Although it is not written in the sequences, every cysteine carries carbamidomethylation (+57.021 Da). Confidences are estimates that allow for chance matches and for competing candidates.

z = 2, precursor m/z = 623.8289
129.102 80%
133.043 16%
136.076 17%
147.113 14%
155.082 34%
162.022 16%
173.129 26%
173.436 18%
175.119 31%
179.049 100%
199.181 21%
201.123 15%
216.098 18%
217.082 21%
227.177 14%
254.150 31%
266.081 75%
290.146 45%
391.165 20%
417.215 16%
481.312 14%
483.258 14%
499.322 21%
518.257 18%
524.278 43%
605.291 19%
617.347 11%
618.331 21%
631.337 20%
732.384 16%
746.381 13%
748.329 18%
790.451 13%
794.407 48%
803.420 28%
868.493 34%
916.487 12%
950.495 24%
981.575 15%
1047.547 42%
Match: KLGVTPGTNLSC
Certainty: 90%
Modifications: only the fixed ones; Calculated mass: 1245.6387 Da; Bonds covered: 4 of 11; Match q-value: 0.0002; Precursor neutral mass: 1245.643 Da
Explained peaks:
* 133.04 = Imm-C(cam)
* 179.05 = y1
* 266.08 = y2
* 481.31 = b5-H2O
* 483.26 = internal PGTNL
* 499.32 = b5
* 748.33 = y7
* 868.49 = b9
* 981.58 = b10

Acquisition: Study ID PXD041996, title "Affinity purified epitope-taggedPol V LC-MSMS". Derived from Arabidopsis thaliana. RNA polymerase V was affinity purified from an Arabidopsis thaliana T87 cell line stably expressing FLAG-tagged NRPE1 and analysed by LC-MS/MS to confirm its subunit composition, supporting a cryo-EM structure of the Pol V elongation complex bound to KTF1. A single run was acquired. Recorded for this sample: strain: T87 cell line; material: cultured cells; genotype: stably expressing 3xFLAG-10xHis-NRPE1 and GFP; extract: anti-FLAG affinity purified Pol V complex; medium: JPL3 medium. For digestion, trypsin was used. The measurements used Q Exactive as the mass spectrometer and HCD for fragmentation.